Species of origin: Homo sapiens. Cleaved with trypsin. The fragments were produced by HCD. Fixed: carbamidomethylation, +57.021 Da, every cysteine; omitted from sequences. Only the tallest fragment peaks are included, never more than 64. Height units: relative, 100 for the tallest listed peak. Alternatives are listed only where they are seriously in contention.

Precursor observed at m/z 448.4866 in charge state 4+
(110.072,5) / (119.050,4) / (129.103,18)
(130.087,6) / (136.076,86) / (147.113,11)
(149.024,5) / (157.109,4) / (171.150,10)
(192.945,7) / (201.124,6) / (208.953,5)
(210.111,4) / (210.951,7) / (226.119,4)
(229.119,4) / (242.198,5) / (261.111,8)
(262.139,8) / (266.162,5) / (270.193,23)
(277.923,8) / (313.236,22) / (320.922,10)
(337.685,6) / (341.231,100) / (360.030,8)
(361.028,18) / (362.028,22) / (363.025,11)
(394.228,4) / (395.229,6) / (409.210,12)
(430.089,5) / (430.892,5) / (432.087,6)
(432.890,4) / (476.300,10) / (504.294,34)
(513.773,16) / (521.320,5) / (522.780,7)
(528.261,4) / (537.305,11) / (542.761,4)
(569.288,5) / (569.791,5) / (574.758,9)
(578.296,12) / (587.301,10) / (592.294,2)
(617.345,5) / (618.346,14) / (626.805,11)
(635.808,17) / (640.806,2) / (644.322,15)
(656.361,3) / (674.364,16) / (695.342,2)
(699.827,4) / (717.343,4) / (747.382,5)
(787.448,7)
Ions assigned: 110.072 is immonium H, 129.103 is y1-H2O, 130.087 is y1-NH3, 136.076 is immonium Y, 147.113 is y1, 242.198 is a2, 262.139 is y2, 266.162 is internal HK, 270.193 is b2, 313.236 is a3, 337.685 is y5 2+, 341.231 is b3, 394.228 is y6 2+, 409.210 is y3, 476.300 is a4, 504.294 is b4, 513.773 is y8-H2O 2+, 522.780 is y8 2+, 528.261 is internal HKFD, 537.305 is y4, 578.296 is y9-H2O 2+, 587.301 is y9 2+, 635.808 is y10-NH3 2+, 644.322 is y10 2+, 674.364 is y5, 717.343 is y11-NH3 2+, 747.382 is b6, 787.448 is y6
Likeliest peptide: RLAYNEEQIHKFDK
Assignment confidence: 99%
Other possibilities: none in contention
Modifications: none; Calculated monoisotopic mass: 1789.9111 Da; Explained intensity: 66%; Source protein: Serine/threonine-protein kinase TBK1 (TBK1, Q9UHD2); Location: 574-587; Taxon: Homo sapiens